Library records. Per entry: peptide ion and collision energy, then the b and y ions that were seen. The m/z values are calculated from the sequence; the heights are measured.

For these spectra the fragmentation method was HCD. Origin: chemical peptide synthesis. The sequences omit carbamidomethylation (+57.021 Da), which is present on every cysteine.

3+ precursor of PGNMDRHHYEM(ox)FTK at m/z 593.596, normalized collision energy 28
1) mz:147.113 ab:0.54 <y1+>
2) mz:155.081 ab:0.23 <b2+>
3) mz:404.680 ab:0.11 <b7++>
4) mz:473.209 ab:0.43 <b8++>
5) mz:486.218 ab:0.43 <y7++>
6) mz:619.262 ab:0.22 <b10++>
7) mz:632.798 ab:0.14 <y9++>
8) mz:671.293 ab:0.11 <b6+>
9) mz:671.307 ab:0.11 <y5+>
10) mz:690.312 ab:0.16 <y10++>
11) mz:692.780 ab:0.15 <b11++>
12) mz:755.832 ab:0.13 <y11++>
13) mz:766.314 ab:0.16 <b12++>
14) mz:808.352 ab:0.56 <b7+>
15) mz:812.853 ab:0.23 <y12++>
16) mz:834.370 ab:0.17 <y6+>
17) mz:841.364 ab:1.00 <y13++>
18) mz:945.411 ab:0.16 <b8+>
19) mz:971.429 ab:0.15 <y7+>

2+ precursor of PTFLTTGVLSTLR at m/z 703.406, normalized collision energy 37
1) mz:175.119 ab:0.34 <y1+>
2) mz:199.108 ab:0.54 <b2+>
3) mz:346.176 ab:0.39 <b3+>
4) mz:459.260 ab:0.12 <b4+>
5) mz:476.283 ab:0.10 <y4+>
6) mz:589.367 ab:0.16 <y5+>
7) mz:688.435 ab:0.19 <y6+>
8) mz:745.457 ab:0.41 <y7+>
9) mz:846.504 ab:0.52 <y8+>
10) mz:947.552 ab:1.00 <y9+>
11) mz:1060.636 ab:0.48 <y10+>
12) mz:1207.704 ab:0.42 <y11+>
13) mz:1308.752 ab:0.17 <y12+>

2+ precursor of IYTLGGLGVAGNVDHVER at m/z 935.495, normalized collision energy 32
1) mz:175.119 ab:0.78 <y1+>
2) mz:277.155 ab:0.36 <b2+>
3) mz:304.162 ab:0.08 <y2+>
4) mz:378.202 ab:0.31 <b3+>
5) mz:540.289 ab:0.62 <y4+>
6) mz:576.791 ab:0.09 <y11++>
7) mz:605.329 ab:0.09 <b6+>
8) mz:655.316 ab:0.15 <y5+>
9) mz:690.355 ab:0.16 <y14++>
10) mz:746.897 ab:0.17 <y15++>
11) mz:754.384 ab:0.10 <y6+>
12) mz:797.421 ab:0.16 <y16++>
13) mz:868.427 ab:0.09 <y7+>
14) mz:925.449 ab:0.52 <y8+>
15) mz:996.486 ab:0.92 <y9+>
16) mz:1095.554 ab:0.26 <y10+>
17) mz:1152.576 ab:1.00 <y11+>
18) mz:1265.660 ab:0.19 <y12+>
19) mz:1322.681 ab:0.39 <y13+>
20) mz:1379.703 ab:0.79 <y14+>
21) mz:1492.787 ab:0.13 <y15+>
22) mz:1593.834 ab:0.16 <y16+>

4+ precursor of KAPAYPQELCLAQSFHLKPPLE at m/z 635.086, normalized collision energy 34
1) mz:148.060 ab:0.19 <y1+>
2) mz:200.139 ab:0.06 <b2+>
3) mz:261.145 ab:0.04 <y2+>
4) mz:297.192 ab:0.01 <b3+>
5) mz:314.676 ab:0.03 <b6++>
6) mz:358.197 ab:0.13 <y3+>
7) mz:368.229 ab:0.09 <b4+>
8) mz:378.706 ab:0.05 <b7++>
9) mz:417.248 ab:0.06 <y7++>
10) mz:443.227 ab:0.08 <b8++>
11) mz:455.250 ab:1.00 <y4+>
12) mz:490.782 ab:0.03 <y8++>
13) mz:499.769 ab:0.02 <b9++>
14) mz:513.938 ab:0.02 <y13+++>
15) mz:531.293 ab:0.51 <b5+>
16) mz:534.298 ab:0.03 <y9++>
17) mz:579.784 ab:0.01 <b10++>
18) mz:583.345 ab:0.16 <y5+>
19) mz:598.327 ab:0.05 <y10++>
20) mz:628.345 ab:0.05 <b6+>
21) mz:633.846 ab:0.21 <y11++>
22) mz:669.684 ab:0.08 <y17+++>
23) mz:690.388 ab:0.15 <y12++>
24) mz:696.429 ab:0.06 <y6+>
25) mz:756.404 ab:0.11 <b7+>
26) mz:770.403 ab:0.23 <y13++>
27) mz:797.428 ab:0.02 <b21+++>
28) mz:826.945 ab:0.08 <y14++>
29) mz:833.488 ab:0.07 <y7+>
30) mz:885.446 ab:0.16 <b8+>
31) mz:891.466 ab:0.04 <y15++>
32) mz:980.556 ab:0.02 <y8+>
33) mz:998.531 ab:0.02 <b9+>
34) mz:1004.022 ab:0.01 <y17++>
35) mz:1067.588 ab:0.05 <y9+>
36) mz:1085.554 ab:0.05 <y18++>
37) mz:1195.638 ab:0.02 <b21++>
38) mz:1195.647 ab:0.02 <y10+>
39) mz:1266.684 ab:0.03 <y11+>

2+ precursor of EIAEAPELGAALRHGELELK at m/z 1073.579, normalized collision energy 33
1) mz:147.113 ab:0.07 <y1+>
2) mz:243.134 ab:0.32 <b2+>
3) mz:260.197 ab:0.22 <y2+>
4) mz:314.171 ab:0.32 <b3+>
5) mz:389.239 ab:0.09 <y3+>
6) mz:443.214 ab:0.32 <b4+>
7) mz:502.324 ab:0.13 <y4+>
8) mz:514.251 ab:0.18 <b5+>
9) mz:631.366 ab:0.03 <y5+>
10) mz:647.367 ab:0.03 <y12++>
11) mz:688.388 ab:0.10 <y6+>
12) mz:703.909 ab:0.13 <y13++>
13) mz:816.957 ab:1.00 <y15++>
14) mz:822.921 ab:0.15 <b16++>
15) mz:825.446 ab:0.14 <y7+>
16) mz:852.476 ab:0.58 <y16++>
17) mz:853.430 ab:0.03 <b8+>
18) mz:879.463 ab:0.17 <b17++>
19) mz:916.997 ab:0.13 <y17++>
20) mz:943.984 ab:0.35 <b18++>
21) mz:952.515 ab:0.30 <y18++>
22) mz:981.548 ab:0.12 <y8+>
23) mz:1000.526 ab:0.20 <b19++>
24) mz:1009.057 ab:0.03 <y19++>
25) mz:1094.632 ab:0.07 <y9+>
26) mz:1165.669 ab:0.19 <y10+>
27) mz:1236.706 ab:0.09 <y11+>
28) mz:1293.727 ab:0.44 <y12+>
29) mz:1321.711 ab:0.07 <b13+>
30) mz:1406.811 ab:0.12 <y13+>
31) mz:1458.770 ab:0.04 <b14+>
32) mz:1535.854 ab:0.03 <y14+>
33) mz:1632.907 ab:0.64 <y15+>
34) mz:1644.834 ab:0.03 <b16+>
35) mz:1703.944 ab:0.10 <y16+>

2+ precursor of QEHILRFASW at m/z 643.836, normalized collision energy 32
1) mz:205.097 ab:0.61 <y1+>
2) mz:258.108 ab:0.06 <b2+>
3) mz:292.129 ab:0.57 <y2+>
4) mz:395.167 ab:0.23 <b3+>
5) mz:462.756 ab:0.06 <b7++>
6) mz:498.275 ab:0.07 <b8++>
7) mz:515.285 ab:0.69 <y8++>
8) mz:541.791 ab:0.20 <b9++>
9) mz:666.336 ab:0.44 <y5+>
10) mz:779.420 ab:1.00 <y6+>
11) mz:892.504 ab:0.91 <y7+>
12) mz:1029.563 ab:0.86 <y8+>
13) mz:1082.574 ab:0.12 <b9+>
14) mz:1158.605 ab:0.17 <y9+>

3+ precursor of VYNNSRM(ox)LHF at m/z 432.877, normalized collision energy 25
1) mz:166.086 ab:0.11 <y1+>
2) mz:263.139 ab:0.05 <b2+>
3) mz:303.145 ab:0.05 <y2+>
4) mz:403.703 ab:0.02 <y6++>
5) mz:460.724 ab:0.04 <y7++>
6) mz:517.745 ab:0.58 <y8++>
7) mz:599.277 ab:1.00 <y9++>
8) mz:806.398 ab:0.01 <y6+>

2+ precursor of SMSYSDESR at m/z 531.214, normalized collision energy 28
1) mz:175.119 ab:0.02 <y1+>
2) mz:219.080 ab:0.28 <b2+>
3) mz:262.151 ab:0.04 <y2+>
4) mz:306.112 ab:0.09 <b3+>
5) mz:378.662 ab:0.01 <y6++>
6) mz:391.194 ab:0.05 <y3+>
7) mz:422.178 ab:0.02 <y7++>
8) mz:487.698 ab:0.02 <y8++>
9) mz:506.221 ab:0.06 <y4+>
10) mz:593.253 ab:0.34 <y5+>
11) mz:756.316 ab:0.22 <y6+>
12) mz:843.348 ab:1.00 <y7+>

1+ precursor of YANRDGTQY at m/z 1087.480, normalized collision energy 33
1) mz:235.108 ab:0.03 <b2+>
2) mz:349.151 ab:0.03 <b3+>
3) mz:505.252 ab:0.13 <b4+>
4) mz:620.279 ab:0.28 <b5+>
5) mz:739.337 ab:0.05 <y6+>
6) mz:778.348 ab:0.06 <b7+>
7) mz:906.406 ab:0.19 <b8+>
8) mz:924.417 ab:1.00 <y8+>

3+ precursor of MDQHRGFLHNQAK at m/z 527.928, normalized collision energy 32
1) mz:147.113 ab:0.24 <y1+>
2) mz:218.150 ab:0.16 <y2+>
3) mz:247.075 ab:0.14 <b2+>
4) mz:299.159 ab:0.15 <y5++>
5) mz:334.650 ab:0.04 <b5++>
6) mz:346.208 ab:0.07 <y3+>
7) mz:355.701 ab:0.04 <y6++>
8) mz:363.161 ab:0.03 <b6++>
9) mz:375.133 ab:0.03 <b3+>
10) mz:429.235 ab:0.01 <y7++>
11) mz:436.695 ab:0.14 <b7++>
12) mz:457.746 ab:0.02 <y8++>
13) mz:460.251 ab:0.26 <y4+>
14) mz:493.237 ab:0.09 <b8++>
15) mz:512.192 ab:0.01 <b4+>
16) mz:535.796 ab:0.14 <y9++>
17) mz:561.767 ab:0.20 <b9++>
18) mz:597.310 ab:0.29 <y5+>
19) mz:604.326 ab:0.37 <y10++>
20) mz:618.788 ab:0.32 <b10++>
21) mz:668.355 ab:0.39 <y11++>
22) mz:682.817 ab:0.27 <b11++>
23) mz:718.336 ab:0.16 <b12++>
24) mz:725.315 ab:0.02 <b6+>
25) mz:725.869 ab:1.00 <y12++>
26) mz:857.463 ab:0.02 <y7+>
27) mz:872.383 ab:0.07 <b7+>
28) mz:914.484 ab:0.05 <y8+>
29) mz:985.467 ab:0.14 <b8+>
30) mz:1122.526 ab:0.02 <b9+>
31) mz:1236.569 ab:0.01 <b10+>

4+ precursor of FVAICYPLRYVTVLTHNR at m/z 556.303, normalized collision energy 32
1) mz:175.119 ab:0.11 <y1+>
2) mz:213.614 ab:0.03 <y3++>
3) mz:247.144 ab:0.30 <b2+>
4) mz:247.145 ab:0.30 <y6+++>
5) mz:264.138 ab:0.04 <y4++>
6) mz:289.162 ab:0.04 <y2+>
7) mz:318.181 ab:0.09 <b3+>
8) mz:320.680 ab:0.05 <y5++>
9) mz:370.214 ab:0.02 <y6++>
10) mz:420.738 ab:0.03 <y7++>
11) mz:426.221 ab:0.13 <y3+>
12) mz:490.284 ab:0.03 <y12+++>
13) mz:527.268 ab:0.29 <y4+>
14) mz:544.639 ab:0.03 <y13+++>
15) mz:551.804 ab:0.02 <y9++>
16) mz:597.982 ab:0.17 <y14+++>
17) mz:629.854 ab:0.05 <y10++>
18) mz:635.677 ab:0.10 <y15+++>
19) mz:640.353 ab:0.24 <y5+>
20) mz:659.356 ab:0.14 <y16+++>
21) mz:686.396 ab:0.05 <y11++>
22) mz:691.868 ab:0.02 <b11++>
23) mz:692.379 ab:0.03 <y17+++>
24) mz:734.923 ab:0.78 <y12++>
25) mz:739.421 ab:0.12 <y6+>
26) mz:816.454 ab:0.50 <y13++>
27) mz:840.469 ab:0.18 <y7+>
28) mz:896.470 ab:1.00 <y14++>
29) mz:953.012 ab:0.06 <y15++>
30) mz:988.530 ab:0.02 <y16++>
31) mz:1102.600 ab:0.02 <y9+>

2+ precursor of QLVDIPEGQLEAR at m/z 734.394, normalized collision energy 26
1) mz:175.119 ab:0.01 <y1+>
2) mz:242.150 ab:0.14 <b2+>
3) mz:246.156 ab:0.03 <y2+>
4) mz:341.218 ab:0.08 <b3+>
5) mz:375.199 ab:0.01 <y3+>
6) mz:450.233 ab:0.08 <y8++>
7) mz:456.245 ab:0.12 <b4+>
8) mz:488.283 ab:0.01 <y4+>
9) mz:506.775 ab:0.02 <y9++>
10) mz:569.329 ab:0.09 <b5+>
11) mz:613.822 ab:0.01 <y11++>
12) mz:616.341 ab:0.01 <y5+>
13) mz:673.363 ab:0.04 <y6+>
14) mz:802.405 ab:0.02 <y7+>
15) mz:899.458 ab:1.00 <y8+>
16) mz:980.505 ab:0.01 <b9+>
17) mz:1012.542 ab:0.08 <y9+>
18) mz:1127.569 ab:0.16 <y10+>
19) mz:1222.631 ab:0.01 <b11+>
20) mz:1226.638 ab:0.13 <y11+>
21) mz:1339.722 ab:0.01 <y12+>

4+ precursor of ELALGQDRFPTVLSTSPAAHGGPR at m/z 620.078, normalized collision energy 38
1) mz:175.119 ab:0.05 <y1+>
2) mz:243.134 ab:0.28 <b2+>
3) mz:262.140 ab:0.08 <y5++>
4) mz:272.172 ab:0.02 <y2+>
5) mz:297.659 ab:0.07 <y6++>
6) mz:314.171 ab:0.15 <b3+>
7) mz:329.193 ab:0.04 <y3+>
8) mz:333.178 ab:0.06 <y7++>
9) mz:381.704 ab:0.53 <y8++>
10) mz:386.215 ab:0.26 <y4+>
11) mz:425.220 ab:0.17 <y9++>
12) mz:475.744 ab:0.03 <y10++>
13) mz:484.277 ab:0.01 <b5+>
14) mz:519.260 ab:0.09 <y11++>
15) mz:523.274 ab:0.25 <y5+>
16) mz:575.802 ab:0.04 <y12++>
17) mz:584.316 ab:0.01 <y17+++>
18) mz:594.311 ab:0.24 <y6+>
19) mz:625.336 ab:0.01 <y13++>
20) mz:665.345 ab:0.22 <y19+++>
21) mz:665.348 ab:0.22 <y7+>
22) mz:727.362 ab:0.02 <b7+>
23) mz:762.401 ab:1.00 <y8+>
24) mz:764.412 ab:0.09 <b14++>
25) mz:849.433 ab:0.29 <y9+>
26) mz:875.971 ab:0.01 <y17++>
27) mz:883.463 ab:0.03 <b8+>
28) mz:933.484 ab:0.02 <y18++>
29) mz:942.497 ab:0.02 <b18++>
30) mz:950.480 ab:0.20 <y10+>
31) mz:997.514 ab:0.02 <y19++>
32) mz:1026.025 ab:0.02 <y20++>
33) mz:1030.532 ab:0.02 <b9+>
34) mz:1037.512 ab:0.30 <y11+>
35) mz:1127.584 ab:0.02 <b10+>
36) mz:1150.596 ab:0.08 <y12+>
37) mz:1174.627 ab:0.01 <y23++>
38) mz:1228.632 ab:0.01 <b11+>
39) mz:1249.665 ab:0.01 <y13+>